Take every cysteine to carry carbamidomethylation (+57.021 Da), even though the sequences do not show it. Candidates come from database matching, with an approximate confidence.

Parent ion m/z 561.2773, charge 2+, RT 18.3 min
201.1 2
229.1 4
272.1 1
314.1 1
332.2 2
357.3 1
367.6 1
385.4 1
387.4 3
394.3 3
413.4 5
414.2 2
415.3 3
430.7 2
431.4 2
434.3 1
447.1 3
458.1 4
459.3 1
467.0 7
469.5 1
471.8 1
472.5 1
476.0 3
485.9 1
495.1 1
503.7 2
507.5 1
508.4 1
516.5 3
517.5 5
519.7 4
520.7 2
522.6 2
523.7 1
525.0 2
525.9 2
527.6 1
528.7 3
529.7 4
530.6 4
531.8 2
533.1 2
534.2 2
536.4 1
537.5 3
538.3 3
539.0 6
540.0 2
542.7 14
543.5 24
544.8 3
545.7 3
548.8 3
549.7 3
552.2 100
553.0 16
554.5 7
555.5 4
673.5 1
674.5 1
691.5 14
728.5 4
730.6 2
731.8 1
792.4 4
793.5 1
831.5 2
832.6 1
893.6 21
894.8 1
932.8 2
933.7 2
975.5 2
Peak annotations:
691.5	y(6)
792.4	y(7) +T
893.6	y(8) +T
229.1	b(2) +VE
975.5	b(9)
413.4	b(4)-H2O
201.1	a(2)
552.2	parent-H2O++
793.5	y(7) 13C
894.8	y(8) 13C
Putative peptide: VETTPFDGQK - high, 99%
Molecular formula: C49H76N12O18
Calculated mass: 1120.5401 Da
Precursor error: -0.0 ppm
Matched intensity: 44%
Backbone bonds with an ion: 4 of 9
Precursor neutral mass: 1120.540 Da
Order taken from the database: V1-E2, P5-Q9

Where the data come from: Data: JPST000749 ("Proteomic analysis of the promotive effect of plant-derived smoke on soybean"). The study uses proteomics to examine how plant-derived smoke promotes the growth of soybean. Sample details: organism: Glycine max (soybean). Digestion: trypsin. Acquisition instrument: LTQ Orbitrap. Fragments were measured at unit resolution, so match them within 0.5 m/z.